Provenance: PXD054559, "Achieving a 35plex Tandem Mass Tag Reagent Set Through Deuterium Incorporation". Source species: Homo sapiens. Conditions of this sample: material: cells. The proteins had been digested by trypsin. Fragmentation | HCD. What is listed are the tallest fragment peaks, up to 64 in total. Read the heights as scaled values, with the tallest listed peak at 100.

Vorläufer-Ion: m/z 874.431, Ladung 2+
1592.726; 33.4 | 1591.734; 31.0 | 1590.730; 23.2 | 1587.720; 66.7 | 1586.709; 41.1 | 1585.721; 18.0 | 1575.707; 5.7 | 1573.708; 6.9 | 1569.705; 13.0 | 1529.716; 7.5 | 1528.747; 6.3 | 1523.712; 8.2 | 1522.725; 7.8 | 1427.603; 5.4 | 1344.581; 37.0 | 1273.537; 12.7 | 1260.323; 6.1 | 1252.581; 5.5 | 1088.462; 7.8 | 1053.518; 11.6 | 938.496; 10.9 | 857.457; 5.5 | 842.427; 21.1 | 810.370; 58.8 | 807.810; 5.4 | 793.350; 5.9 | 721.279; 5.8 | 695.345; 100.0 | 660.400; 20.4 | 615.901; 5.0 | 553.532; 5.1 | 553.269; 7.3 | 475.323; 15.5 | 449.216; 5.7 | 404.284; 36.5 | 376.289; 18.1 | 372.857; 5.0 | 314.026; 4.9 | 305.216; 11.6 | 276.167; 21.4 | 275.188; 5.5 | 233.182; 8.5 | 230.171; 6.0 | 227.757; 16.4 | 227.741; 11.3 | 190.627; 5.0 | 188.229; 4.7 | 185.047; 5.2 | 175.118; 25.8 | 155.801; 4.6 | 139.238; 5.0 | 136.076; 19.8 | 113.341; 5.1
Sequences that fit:
1. (tmtpro)-VAGQYDDAASYQR, 0.99
PTMs: a TMTpro tag on the N-terminus | Theoretical neutral mass: 1746.8498 Da | Explained intensity: 48% | Protein match: Glucose-6-phosphate 1-dehydrogenase (G6PD, P11413) | Taxon: Homo sapiens | Peptide ends: one end was not made by the enzyme | Residues the ladder does not order: G3-Q4, Y5-D6, S10-Q12
Explained peaks: {"695.345": "y6", "810.370": "y7", "1344.581": "y12", "404.284": "b1", "175.118": "y1", "660.400": "b4", "136.076": "Y immonium", "376.289": "a1", "475.323": "b2", "1273.537": "y11", "1053.518": "b7", "305.216": "intact tag", "938.496": "b6", "1088.462": "y9", "553.269": "y4", "793.350": "y7-NH3", "449.216": "y3-NH3"}